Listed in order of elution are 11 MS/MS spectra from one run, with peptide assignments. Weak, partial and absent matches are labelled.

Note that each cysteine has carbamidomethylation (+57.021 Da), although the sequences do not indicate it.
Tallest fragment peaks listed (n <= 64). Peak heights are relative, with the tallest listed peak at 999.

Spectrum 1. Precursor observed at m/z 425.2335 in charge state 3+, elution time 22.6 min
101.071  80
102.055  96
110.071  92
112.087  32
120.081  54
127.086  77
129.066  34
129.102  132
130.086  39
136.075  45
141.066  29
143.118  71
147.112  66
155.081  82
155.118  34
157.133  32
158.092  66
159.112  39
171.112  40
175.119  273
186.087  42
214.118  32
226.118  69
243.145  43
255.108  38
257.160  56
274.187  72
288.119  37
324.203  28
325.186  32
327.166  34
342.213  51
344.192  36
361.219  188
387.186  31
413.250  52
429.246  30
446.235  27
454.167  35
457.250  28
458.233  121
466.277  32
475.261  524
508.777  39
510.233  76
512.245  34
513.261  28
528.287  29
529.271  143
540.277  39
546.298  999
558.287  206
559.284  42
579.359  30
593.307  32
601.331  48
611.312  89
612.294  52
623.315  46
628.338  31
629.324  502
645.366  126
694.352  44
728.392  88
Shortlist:
- KNVSEAVANSVR, 99%
Intensity explained: 75%; Bond coverage: 10 of 11; Order taken from the database: K1-N2
Ion assignments:
101.071  80 "n/a"
102.055  96 "imm. E"
110.071  92 "n/a"
112.087  32 "imm. R-NH3"
120.081  54 "n/a"
127.086  77 "n/a"
129.066  34 "n/a"
129.102  132 "n/a"
130.086  39 "n/a"
136.075  45 "n/a"
141.066  29 "n/a"
143.118  71 "int(AV-CO)"
147.112  66 "n/a"
155.081  82 "n/a"
155.118  34 "n/a"
157.133  32 "n/a"
158.092  66 "y1-NH3"
159.112  39 "n/a"
171.112  40 "int(AV)"
175.119  273 "y1"
186.087  42 "int(AN)"
214.118  32 "int(NV)"
226.118  69 "b2-NH3"
243.145  43 "b2"
255.108  38 "n/a"
257.160  56 "y2-NH3"
274.187  72 "y2"
288.119  37 "int(SEA)"
324.203  28 "b3-H2O"
325.186  32 "b3-NH3"
327.166  34 "n/a"
342.213  51 "b3"
344.192  36 "y3-NH3"
361.219  188 "y3"
387.186  31 "int(VSEA)"
413.250  52 "n/a"
429.246  30 "b4"
446.235  27 "n/a"
454.167  35 "n/a"
457.250  28 "y4-H2O"
458.233  121 "y4-NH3"
466.277  32 "n/a"
475.261  524 "y4"
508.777  39 "n/a"
510.233  76 "n/a"
512.245  34 "n/a"
513.261  28 "n/a"
528.287  29 "y5-H2O"
529.271  143 "y5-NH3"
540.277  39 "b5-H2O"
546.298  999 "y5"
558.287  206 "b5"
559.284  42 "n/a"
579.359  30 "n/a"
593.307  32 "n/a"
601.331  48 "a6"
611.312  89 "b6-H2O"
612.294  52 "b6-NH3"
623.315  46 "n/a"
628.338  31 "y6-NH3"
629.324  502 "b6"
645.366  126 "y6"
694.352  44 "n/a"
728.392  88 "b7"

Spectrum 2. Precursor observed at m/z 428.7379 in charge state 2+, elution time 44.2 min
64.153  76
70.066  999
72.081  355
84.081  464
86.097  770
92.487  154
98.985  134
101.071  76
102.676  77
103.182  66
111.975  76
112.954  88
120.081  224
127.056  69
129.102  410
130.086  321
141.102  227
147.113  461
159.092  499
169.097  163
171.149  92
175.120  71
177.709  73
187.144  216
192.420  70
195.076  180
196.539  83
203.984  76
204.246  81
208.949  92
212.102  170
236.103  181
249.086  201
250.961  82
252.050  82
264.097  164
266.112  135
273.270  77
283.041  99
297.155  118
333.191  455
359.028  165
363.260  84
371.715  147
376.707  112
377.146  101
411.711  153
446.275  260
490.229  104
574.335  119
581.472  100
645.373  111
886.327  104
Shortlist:
- NPAGAIWK, 99%
Intensity explained: 60%; Bond coverage: 6 of 7; Order taken from the database: G4-A5
Ion assignments:
64.153  76 "n/a"
70.066  999 "imm. P"
72.081  355 "n/a"
84.081  464 "imm. K-NH3"
86.097  770 "imm. L/I"
92.487  154 "n/a"
98.985  134 "n/a"
101.071  76 "n/a"
102.676  77 "n/a"
103.182  66 "n/a"
111.975  76 "n/a"
112.954  88 "n/a"
120.081  224 "n/a"
127.056  69 "n/a"
129.102  410 "y1-H2O"
130.086  321 "y1-NH3"
141.102  227 "int(PA-CO)"
147.113  461 "y1"
159.092  499 "imm. W"
169.097  163 "int(PA)"
171.149  92 "n/a"
175.120  71 "n/a"
177.709  73 "n/a"
187.144  216 "n/a"
192.420  70 "n/a"
195.076  180 "b2-NH3"
196.539  83 "n/a"
203.984  76 "n/a"
204.246  81 "n/a"
208.949  92 "n/a"
212.102  170 "b2"
236.103  181 "n/a"
249.086  201 "n/a"
250.961  82 "n/a"
252.050  82 "n/a"
264.097  164 "n/a"
266.112  135 "b3-NH3"
273.270  77 "n/a"
283.041  99 "n/a"
297.155  118 "int(PAGA)"
333.191  455 "y2"
359.028  165 "n/a"
363.260  84 "n/a"
371.715  147 "y7 2+"
376.707  112 "n/a"
377.146  101 "n/a"
411.711  153 "n/a"
446.275  260 "y3"
490.229  104 "n/a"
574.335  119 "y5"
581.472  100 "n/a"
645.373  111 "y6"
886.327  104 "n/a"

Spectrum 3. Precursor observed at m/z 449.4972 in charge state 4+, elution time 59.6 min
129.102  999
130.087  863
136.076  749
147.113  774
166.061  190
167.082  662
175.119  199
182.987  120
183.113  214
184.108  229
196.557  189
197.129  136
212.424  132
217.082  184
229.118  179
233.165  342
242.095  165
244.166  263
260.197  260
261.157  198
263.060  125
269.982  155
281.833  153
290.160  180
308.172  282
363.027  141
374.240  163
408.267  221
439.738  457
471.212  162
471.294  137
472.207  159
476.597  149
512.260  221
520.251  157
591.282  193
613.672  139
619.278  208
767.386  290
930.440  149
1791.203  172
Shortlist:
- AVHPDYGNRVQALLNK, 90%
Intensity explained: 43%; Bond coverage: 7 of 15; Order taken from the database: A1-H3, P4-D5, Y6-N8, R9-A12
Ion assignments:
129.102  999 "y1-H2O"
130.087  863 "y1-NH3"
136.076  749 "imm. Y"
147.113  774 "y1"
166.061  190 "n/a"
167.082  662 "n/a"
175.119  199 "n/a"
182.987  120 "n/a"
183.113  214 "n/a"
184.108  229 "n/a"
196.557  189 "n/a"
197.129  136 "n/a"
212.424  132 "n/a"
217.082  184 "n/a"
229.118  179 "n/a"
233.165  342 "n/a"
242.095  165 "n/a"
244.166  263 "y4 2+"
260.197  260 "n/a"
261.157  198 "y2"
263.060  125 "n/a"
269.982  155 "n/a"
281.833  153 "n/a"
290.160  180 "b3-H2O"
308.172  282 "b3"
363.027  141 "n/a"
374.240  163 "y3"
408.267  221 "n/a"
439.738  457 "n/a"
471.212  162 "n/a"
471.294  137 "y8 2+"
472.207  159 "n/a"
476.597  149 "n/a"
512.260  221 "n/a"
520.251  157 "b5"
591.282  193 "n/a"
613.672  139 "n/a"
619.278  208 "n/a"
767.386  290 "n/a"
930.440  149 "n/a"
1791.203  172 "n/a"

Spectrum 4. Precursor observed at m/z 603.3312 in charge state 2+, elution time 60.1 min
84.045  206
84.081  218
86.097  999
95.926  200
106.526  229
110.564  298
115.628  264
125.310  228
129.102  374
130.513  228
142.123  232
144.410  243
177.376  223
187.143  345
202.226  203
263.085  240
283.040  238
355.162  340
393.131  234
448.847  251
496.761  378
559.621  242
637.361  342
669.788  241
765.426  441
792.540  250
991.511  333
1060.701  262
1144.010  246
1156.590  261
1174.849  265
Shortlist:
- LTPEQYVVTR, 90%
Intensity explained: 33%; Bond coverage: 3 of 9; Order taken from the database: L1-T2, P3-E4, Y6-R10
Ion assignments:
84.045  206 "imm. E-H2O"
84.081  218 "n/a"
86.097  999 "imm. L/I"
95.926  200 "n/a"
106.526  229 "n/a"
110.564  298 "n/a"
115.628  264 "n/a"
125.310  228 "n/a"
129.102  374 "n/a"
130.513  228 "n/a"
142.123  232 "n/a"
144.410  243 "n/a"
177.376  223 "n/a"
187.143  345 "a2"
202.226  203 "n/a"
263.085  240 "n/a"
283.040  238 "n/a"
355.162  340 "int(PEQ)"
393.131  234 "n/a"
448.847  251 "n/a"
496.761  378 "n/a"
559.621  242 "n/a"
637.361  342 "y5"
669.788  241 "n/a"
765.426  441 "y6"
792.540  250 "n/a"
991.511  333 "y8"
1060.701  262 "n/a"
1144.010  246 "n/a"
1156.590  261 "n/a"
1174.849  265 "n/a"

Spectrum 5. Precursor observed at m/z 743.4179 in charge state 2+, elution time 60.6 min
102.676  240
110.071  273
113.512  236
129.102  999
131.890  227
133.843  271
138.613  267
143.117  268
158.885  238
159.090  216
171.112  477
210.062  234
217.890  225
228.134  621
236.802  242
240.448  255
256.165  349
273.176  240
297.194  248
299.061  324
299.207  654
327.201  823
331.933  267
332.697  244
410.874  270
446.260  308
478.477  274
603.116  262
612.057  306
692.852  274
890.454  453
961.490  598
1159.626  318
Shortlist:
- AVGVVVATAGNTEIGK, 90%
Intensity explained: 51%; Bond coverage: 6 of 15; Order taken from the database: A1-V2, T8-T12, E13-K16
Ion assignments:
102.676  240 "n/a"
110.071  273 "n/a"
113.512  236 "n/a"
129.102  999 "y1-H2O"
131.890  227 "n/a"
133.843  271 "n/a"
138.613  267 "n/a"
143.117  268 "a2"
158.885  238 "n/a"
159.090  216 "n/a"
171.112  477 "b2"
210.062  234 "n/a"
217.890  225 "n/a"
228.134  621 "b3"
236.802  242 "n/a"
240.448  255 "n/a"
256.165  349 "int(VGV)"
273.176  240 "n/a"
297.194  248 "n/a"
299.061  324 "n/a"
299.207  654 "y3-H2O"
327.201  823 "b4"
331.933  267 "n/a"
332.697  244 "n/a"
410.874  270 "n/a"
446.260  308 "y4"
478.477  274 "n/a"
603.116  262 "n/a"
612.057  306 "n/a"
692.852  274 "n/a"
890.454  453 "y9"
961.490  598 "y10"
1159.626  318 "y12"

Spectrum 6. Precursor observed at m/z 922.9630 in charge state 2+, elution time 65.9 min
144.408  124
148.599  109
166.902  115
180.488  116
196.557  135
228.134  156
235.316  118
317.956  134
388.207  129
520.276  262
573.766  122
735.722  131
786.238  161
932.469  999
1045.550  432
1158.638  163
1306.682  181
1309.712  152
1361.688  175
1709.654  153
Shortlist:
- VQQESDLIGPEGGSLTSK, 60%
Ion assignments:
144.408  124 "n/a"
148.599  109 "n/a"
166.902  115 "n/a"
180.488  116 "n/a"
196.557  135 "n/a"
228.134  156 "b2"
235.316  118 "n/a"
317.956  134 "n/a"
388.207  129 "n/a"
520.276  262 "n/a"
573.766  122 "n/a"
735.722  131 "n/a"
786.238  161 "n/a"
932.469  999 "y10"
1045.550  432 "y11"
1158.638  163 "y12"
1306.682  181 "n/a"
1309.712  152 "n/a"
1361.688  175 "n/a"
1709.654  153 "n/a"

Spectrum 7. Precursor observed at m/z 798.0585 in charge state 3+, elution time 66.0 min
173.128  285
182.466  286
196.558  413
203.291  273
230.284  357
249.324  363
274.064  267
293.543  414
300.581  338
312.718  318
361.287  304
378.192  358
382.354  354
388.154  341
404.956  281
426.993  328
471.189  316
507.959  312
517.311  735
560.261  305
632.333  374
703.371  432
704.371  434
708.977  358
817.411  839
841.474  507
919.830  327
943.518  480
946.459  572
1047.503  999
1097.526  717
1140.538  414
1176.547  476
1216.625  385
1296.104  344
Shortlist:
- LSSSESRIDQLETENADLQTR, 90%
Intensity explained: 35%; Bond coverage: 7 of 20; Order taken from the database: L1-L11, L18-R21
Ion assignments:
173.128  285 "a2"
182.466  286 "n/a"
196.558  413 "n/a"
203.291  273 "n/a"
230.284  357 "n/a"
249.324  363 "n/a"
274.064  267 "n/a"
293.543  414 "n/a"
300.581  338 "n/a"
312.718  318 "n/a"
361.287  304 "n/a"
378.192  358 "n/a"
382.354  354 "n/a"
388.154  341 "n/a"
404.956  281 "n/a"
426.993  328 "n/a"
471.189  316 "n/a"
507.959  312 "n/a"
517.311  735 "y4"
560.261  305 "n/a"
632.333  374 "y5"
703.371  432 "y6"
704.371  434 "n/a"
708.977  358 "n/a"
817.411  839 "y7"
841.474  507 "n/a"
919.830  327 "n/a"
943.518  480 "n/a"
946.459  572 "y8"
1047.503  999 "y9"
1097.526  717 "n/a"
1140.538  414 "n/a"
1176.547  476 "y10"
1216.625  385 "b11"
1296.104  344 "n/a"

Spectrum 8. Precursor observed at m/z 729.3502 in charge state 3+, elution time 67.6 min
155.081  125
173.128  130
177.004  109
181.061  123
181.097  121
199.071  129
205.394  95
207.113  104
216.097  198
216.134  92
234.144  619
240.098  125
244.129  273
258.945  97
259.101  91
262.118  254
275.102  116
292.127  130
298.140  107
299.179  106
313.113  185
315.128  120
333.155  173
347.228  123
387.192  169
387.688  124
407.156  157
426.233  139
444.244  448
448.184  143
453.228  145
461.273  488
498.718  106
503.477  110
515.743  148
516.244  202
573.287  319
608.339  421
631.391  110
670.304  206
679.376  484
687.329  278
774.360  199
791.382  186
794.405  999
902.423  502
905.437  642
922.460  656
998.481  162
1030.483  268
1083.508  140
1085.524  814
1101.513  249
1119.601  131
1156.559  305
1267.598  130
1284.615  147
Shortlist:
- KDTVENSQQAYQDAFNISK, 99%
Intensity explained: 77%; Bond coverage: 15 of 18; Order taken from the database: K1-D2, T3-V4, S18-K19
Ion assignments:
155.081  125 "n/a"
173.128  130 "n/a"
177.004  109 "n/a"
181.061  123 "n/a"
181.097  121 "n/a"
199.071  129 "n/a"
205.394  95 "n/a"
207.113  104 "n/a"
216.097  198 "int(SQ)"
216.134  92 "a2"
234.144  619 "y2"
240.098  125 "n/a"
244.129  273 "b2"
258.945  97 "n/a"
259.101  91 "n/a"
262.118  254 "int(FN)"
275.102  116 "n/a"
292.127  130 "int(YQ)"
298.140  107 "n/a"
299.179  106 "n/a"
313.113  185 "n/a"
315.128  120 "int(QDA)"
333.155  173 "int(AFN)"
347.228  123 "y3"
387.192  169 "n/a"
387.688  124 "b7 2+"
407.156  157 "int(YQD)"
426.233  139 "b4-H2O"
444.244  448 "b4"
448.184  143 "int(DAFN)"
453.228  145 "n/a"
461.273  488 "y4"
498.718  106 "n/a"
503.477  110 "n/a"
515.743  148 "b9 2+"
516.244  202 "n/a"
573.287  319 "b5"
608.339  421 "y5"
631.391  110 "n/a"
670.304  206 "b6-NH3"
679.376  484 "y6"
687.329  278 "b6"
774.360  199 "b7"
791.382  186 "n/a"
794.405  999 "y7"
902.423  502 "b8"
905.437  642 "y8-NH3"
922.460  656 "y8"
998.481  162 "n/a"
1030.483  268 "b9"
1083.508  140 "b10-H2O"
1085.524  814 "y9"
1101.513  249 "b10"
1119.601  131 "n/a"
1156.559  305 "y10"
1267.598  130 "y11-NH3"
1284.615  147 "y11"

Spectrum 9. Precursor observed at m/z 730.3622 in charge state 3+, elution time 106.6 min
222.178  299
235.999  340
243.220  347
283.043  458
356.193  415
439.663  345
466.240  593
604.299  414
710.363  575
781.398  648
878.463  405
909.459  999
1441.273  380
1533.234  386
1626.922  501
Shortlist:
- SQGNALIPDSPAEQALMYQR, 60%
Ion assignments:
222.178  299 "n/a"
235.999  340 "n/a"
243.220  347 "n/a"
283.043  458 "n/a"
356.193  415 "int(GNAL)"
439.663  345 "n/a"
466.240  593 "y3"
604.299  414 "n/a"
710.363  575 "y5"
781.398  648 "y6"
878.463  405 "n/a"
909.459  999 "y7"
1441.273  380 "n/a"
1533.234  386 "n/a"
1626.922  501 "n/a"

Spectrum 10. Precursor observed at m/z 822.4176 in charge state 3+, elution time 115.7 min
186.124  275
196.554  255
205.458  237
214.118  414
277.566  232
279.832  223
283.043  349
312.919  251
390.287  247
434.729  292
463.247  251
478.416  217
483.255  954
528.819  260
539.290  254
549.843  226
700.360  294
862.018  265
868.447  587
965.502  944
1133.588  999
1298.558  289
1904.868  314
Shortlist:
- NVISAFGLSEDQAPAPPAVAPEER, 60%
Ion assignments:
186.124  275 "a2"
196.554  255 "n/a"
205.458  237 "n/a"
214.118  414 "b2"
277.566  232 "n/a"
279.832  223 "n/a"
283.043  349 "n/a"
312.919  251 "n/a"
390.287  247 "n/a"
434.729  292 "y8 2+"
463.247  251 "n/a"
478.416  217 "n/a"
483.255  954 "y9 2+"
528.819  260 "n/a"
539.290  254 "n/a"
549.843  226 "n/a"
700.360  294 "y6"
862.018  265 "n/a"
868.447  587 "y8"
965.502  944 "y9"
1133.588  999 "y11"
1298.558  289 "n/a"
1904.868  314 "n/a"

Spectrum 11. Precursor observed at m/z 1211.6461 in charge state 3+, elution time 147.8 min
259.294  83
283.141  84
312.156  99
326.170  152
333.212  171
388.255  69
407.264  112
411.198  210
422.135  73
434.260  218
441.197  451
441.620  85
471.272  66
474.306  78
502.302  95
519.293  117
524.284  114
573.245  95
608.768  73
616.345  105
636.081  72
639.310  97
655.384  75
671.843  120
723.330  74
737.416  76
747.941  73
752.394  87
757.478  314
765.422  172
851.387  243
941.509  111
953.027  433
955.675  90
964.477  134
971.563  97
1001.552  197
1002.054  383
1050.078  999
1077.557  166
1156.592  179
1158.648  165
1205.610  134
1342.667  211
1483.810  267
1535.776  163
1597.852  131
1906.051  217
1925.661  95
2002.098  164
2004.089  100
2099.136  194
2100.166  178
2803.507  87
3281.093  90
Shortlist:
- ETVPEVDPNAQLLQPPPPINPLDTNWPLLTVSK, 90%
Intensity explained: 57%; Bond coverage: 9 of 32; Order taken from the database: E1-Q14, P17-I19, P21-D23, T24-W26, P27-L29, V31-K33
Ion assignments:
259.294  83 "n/a"
283.141  84 "int(PNA)"
312.156  99 "b3-H2O"
326.170  152 "int(VPE)"
333.212  171 "y3"
388.255  69 "n/a"
407.264  112 "n/a"
411.198  210 "int(PNAQ)"
422.135  73 "n/a"
434.260  218 "y4"
441.197  451 "int(PEVD)"
441.620  85 "n/a"
471.272  66 "n/a"
474.306  78 "n/a"
502.302  95 "int(PPPPI)"
519.293  117 "int(PPPIN)"
524.284  114 "int(PNAQL)"
573.245  95 "n/a"
608.768  73 "n/a"
616.345  105 "int(PPPPIN)"
636.081  72 "n/a"
639.310  97 "n/a"
655.384  75 "n/a"
671.843  120 "n/a"
723.330  74 "n/a"
737.416  76 "n/a"
747.941  73 "n/a"
752.394  87 "n/a"
757.478  314 "y7"
765.422  172 "n/a"
851.387  243 "n/a"
941.509  111 "n/a"
953.027  433 "y17 2+"
955.675  90 "n/a"
964.477  134 "n/a"
971.563  97 "n/a"
1001.552  197 "y18 2+"
1002.054  383 "y18 2+ isotope"
1050.078  999 "y19 2+"
1077.557  166 "n/a"
1156.592  179 "n/a"
1158.648  165 "y10"
1205.610  134 "n/a"
1342.667  211 "n/a"
1483.810  267 "y13"
1535.776  163 "n/a"
1597.852  131 "y14"
1906.051  217 "n/a"
1925.661  95 "n/a"
2002.098  164 "y18"
2004.089  100 "n/a"
2099.136  194 "y19"
2100.166  178 "n/a"
2803.507  87 "n/a"
3281.093  90 "n/a"

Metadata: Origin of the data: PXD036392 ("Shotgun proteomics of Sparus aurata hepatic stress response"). Organism: Sparus aurata. Experimental condition: material: liver; trial: overcrowding; time: 54 days. Enzyme used for proteolysis: trypsin. Instrument of acquisition: Q Exactive.